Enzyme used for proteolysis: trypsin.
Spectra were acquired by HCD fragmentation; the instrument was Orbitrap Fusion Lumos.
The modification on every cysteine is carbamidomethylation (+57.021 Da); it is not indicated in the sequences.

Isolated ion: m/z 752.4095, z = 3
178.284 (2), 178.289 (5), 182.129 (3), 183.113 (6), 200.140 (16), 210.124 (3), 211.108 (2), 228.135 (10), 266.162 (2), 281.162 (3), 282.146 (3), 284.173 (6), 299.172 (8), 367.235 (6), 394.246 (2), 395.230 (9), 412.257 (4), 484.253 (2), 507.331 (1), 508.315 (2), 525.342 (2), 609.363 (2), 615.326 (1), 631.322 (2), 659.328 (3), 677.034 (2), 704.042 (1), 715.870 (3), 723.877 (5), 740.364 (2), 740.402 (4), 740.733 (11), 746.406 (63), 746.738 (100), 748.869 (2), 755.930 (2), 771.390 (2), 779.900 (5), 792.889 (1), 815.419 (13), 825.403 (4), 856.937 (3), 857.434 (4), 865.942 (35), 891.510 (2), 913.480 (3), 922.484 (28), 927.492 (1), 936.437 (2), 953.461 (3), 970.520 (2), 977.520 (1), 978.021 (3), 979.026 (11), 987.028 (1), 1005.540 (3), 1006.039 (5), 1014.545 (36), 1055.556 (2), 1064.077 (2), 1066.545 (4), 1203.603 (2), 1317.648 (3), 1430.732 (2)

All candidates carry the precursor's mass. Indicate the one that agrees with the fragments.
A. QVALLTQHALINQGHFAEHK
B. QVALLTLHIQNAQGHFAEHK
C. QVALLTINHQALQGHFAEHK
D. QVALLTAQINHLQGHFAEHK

D

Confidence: high
Fragment assignments: 200.140 is a2, 210.124 is b2-H2O, 211.108 is b2-NH3, 228.135 is b2, 266.162 is y2-H2O, 281.162 is b3-H2O, 282.146 is b3-NH3, 284.173 is y2, 299.172 is b3, 394.246 is b4-H2O, 395.230 is b4-NH3, 412.257 is b4, 484.253 is y4, 507.331 is b5-H2O, 508.315 is b5-NH3, 525.342 is b5, 609.363 is b6-NH3, 631.322 is y5, 659.328 is y11^2+, 715.870 is y12^2+, 746.406 is parent-H2O^3+, 746.738 is parent-NH3^3+, 771.390 is y13-NH3^2+, 779.900 is y13^2+, 815.419 is y14^2+, 825.403 is y7, 856.937 is y15-H2O^2+, 857.434 is y15-NH3^2+, 865.942 is y15^2+, 922.484 is y16^2+, 936.437 is y8-NH3, 953.461 is y8, 970.520 is y17-NH3^2+, 977.520 is b18-H2O^2+, 978.021 is b18-NH3^2+, 979.026 is y17^2+, 1005.540 is y18-H2O^2+, 1006.039 is y18-NH3^2+, 1014.545 is y18^2+, 1064.077 is y19^2+, 1066.545 is y9, 1203.603 is y10, 1317.648 is y11, 1430.732 is y12